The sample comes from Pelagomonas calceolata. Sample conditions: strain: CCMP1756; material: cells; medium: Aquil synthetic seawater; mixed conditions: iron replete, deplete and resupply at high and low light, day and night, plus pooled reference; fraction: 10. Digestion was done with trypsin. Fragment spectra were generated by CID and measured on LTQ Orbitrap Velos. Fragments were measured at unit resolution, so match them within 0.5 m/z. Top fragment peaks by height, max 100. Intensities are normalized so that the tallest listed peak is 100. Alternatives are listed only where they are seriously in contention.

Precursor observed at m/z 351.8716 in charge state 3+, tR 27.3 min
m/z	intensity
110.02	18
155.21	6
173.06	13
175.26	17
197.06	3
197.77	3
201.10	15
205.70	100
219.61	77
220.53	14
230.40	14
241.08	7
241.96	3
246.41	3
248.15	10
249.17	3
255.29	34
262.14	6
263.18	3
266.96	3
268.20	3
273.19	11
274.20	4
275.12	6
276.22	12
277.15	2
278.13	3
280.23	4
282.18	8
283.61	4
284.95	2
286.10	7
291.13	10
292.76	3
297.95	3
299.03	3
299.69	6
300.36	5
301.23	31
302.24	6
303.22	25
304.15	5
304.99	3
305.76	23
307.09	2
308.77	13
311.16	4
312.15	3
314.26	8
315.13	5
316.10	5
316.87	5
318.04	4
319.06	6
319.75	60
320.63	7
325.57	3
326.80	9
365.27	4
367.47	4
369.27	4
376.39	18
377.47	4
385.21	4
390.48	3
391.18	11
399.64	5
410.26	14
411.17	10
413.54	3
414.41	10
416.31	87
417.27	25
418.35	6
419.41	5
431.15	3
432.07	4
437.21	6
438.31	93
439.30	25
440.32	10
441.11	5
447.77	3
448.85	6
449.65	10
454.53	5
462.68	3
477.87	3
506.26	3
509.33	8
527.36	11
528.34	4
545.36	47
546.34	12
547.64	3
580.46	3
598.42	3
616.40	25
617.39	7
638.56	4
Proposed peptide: (+229.16)-AHAELQR, probability 0.99
Modifications: a TMT 6/10/11-plex tag on the N-terminus; Formula: C42[13C]4H77N14[15N]O13; Monoisotopic mass: 1052.5930 Da; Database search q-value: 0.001; Order taken from the database: none
Peak labels: 175.26: y1 +R | 303.22: y2 +Q | 416.31: y3 +L | 545.36: y4 +E | 616.40: y5 +A | 308.77: y5++ | 301.23: b1 +(+229.16)-A | 438.31: b2 +H | 219.61: b2++ | 509.33: b3 +A | 255.29: b3++ | 319.75: b4++ +E | 376.39: b5++ +L | 527.36: y4-H2O | 410.26: a2 | 273.19: y4++ or a1 | 110.02: immonium H | 417.27: y3 iso1 | 439.30: b2 iso1 | 546.34: y4 iso1 | 617.39: y5 iso1